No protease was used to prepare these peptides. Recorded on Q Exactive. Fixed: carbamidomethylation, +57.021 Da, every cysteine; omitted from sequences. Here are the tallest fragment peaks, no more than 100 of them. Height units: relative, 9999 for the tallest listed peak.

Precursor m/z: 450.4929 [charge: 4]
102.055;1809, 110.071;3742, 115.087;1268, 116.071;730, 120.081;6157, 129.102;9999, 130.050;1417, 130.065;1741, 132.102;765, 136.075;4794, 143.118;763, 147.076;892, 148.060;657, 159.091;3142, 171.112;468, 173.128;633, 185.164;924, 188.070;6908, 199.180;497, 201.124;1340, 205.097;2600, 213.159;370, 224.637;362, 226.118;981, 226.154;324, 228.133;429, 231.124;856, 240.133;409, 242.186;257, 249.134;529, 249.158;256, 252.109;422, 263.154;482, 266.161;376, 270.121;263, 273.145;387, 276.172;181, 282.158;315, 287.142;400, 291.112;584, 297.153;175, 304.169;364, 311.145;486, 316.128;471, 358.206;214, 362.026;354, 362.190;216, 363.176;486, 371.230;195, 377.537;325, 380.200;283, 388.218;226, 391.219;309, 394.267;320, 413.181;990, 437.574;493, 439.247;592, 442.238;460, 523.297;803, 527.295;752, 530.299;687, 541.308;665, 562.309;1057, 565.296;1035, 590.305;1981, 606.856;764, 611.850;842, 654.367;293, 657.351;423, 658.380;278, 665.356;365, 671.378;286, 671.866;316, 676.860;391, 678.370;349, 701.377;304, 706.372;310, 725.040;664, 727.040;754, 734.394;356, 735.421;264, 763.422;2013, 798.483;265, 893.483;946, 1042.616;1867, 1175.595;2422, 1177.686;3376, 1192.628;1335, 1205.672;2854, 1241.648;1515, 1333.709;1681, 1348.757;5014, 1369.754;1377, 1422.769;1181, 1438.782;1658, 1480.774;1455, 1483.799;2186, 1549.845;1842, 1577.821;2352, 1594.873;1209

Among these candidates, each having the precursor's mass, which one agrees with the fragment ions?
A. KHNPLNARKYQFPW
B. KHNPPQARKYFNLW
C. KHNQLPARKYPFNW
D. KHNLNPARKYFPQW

Option D: KHNLNPARKYFPQW.

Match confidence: 99%
Peak identities: 205.097: y1+ | 1192.628: y9+ | 266.161: b2+ | 380.200: b3+ | 304.169: b5++ | 388.218: b7++ | 611.850: b10++ | 1369.754: b11+ | 1594.873: b13+ | 316.128: y2-NH3+ | 413.181: y3-NH3+ | 1175.595: y9-NH3+ | 249.134: b2-NH3+ | 362.190: b3-H2O+ | 363.176: b3-NH3+ | 590.305: b5-NH3+ | 1205.672: b10-NH3+ | 676.860: b11-NH3++ | 1577.821: b13-NH3+ | 763.422: internal PARKYF | 110.071: imm. H | 120.081: imm. F | 136.075: imm. Y | 159.091: imm. W